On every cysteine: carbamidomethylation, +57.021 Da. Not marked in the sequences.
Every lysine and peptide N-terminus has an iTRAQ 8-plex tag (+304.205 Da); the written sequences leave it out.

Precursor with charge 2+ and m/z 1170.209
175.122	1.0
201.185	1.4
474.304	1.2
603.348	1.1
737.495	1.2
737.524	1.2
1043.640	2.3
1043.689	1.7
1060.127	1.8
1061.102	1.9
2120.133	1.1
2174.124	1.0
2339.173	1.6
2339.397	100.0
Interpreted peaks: y1 at 175.122; y4 at 474.304; y5 at 603.348; y9 at 1043.640; b1 at 737.524; parent at 2339.397
Candidates, best first:
1) KETLTDLTIIEVLSR, 0.90
Modified residues: only the fixed ones; Chemical formula: C90[13C]14H183N25[15N]2O32; Explained intensity: 90%; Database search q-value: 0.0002; Precursor neutral mass: 2338.403 Da; Stretches of unproven order: E2-D6, L7-I10, V12-S14

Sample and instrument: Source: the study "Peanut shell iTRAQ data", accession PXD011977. The sample was obtained from Arachis hypogaea. Conditions of this sample: run type: fraction series; material: shell; extract: high-pH reversed-phase peptide fraction; itraq channels: mixed treatment conditions. The peptides result from digestion with trypsin. Instrument | TripleTOF 5600.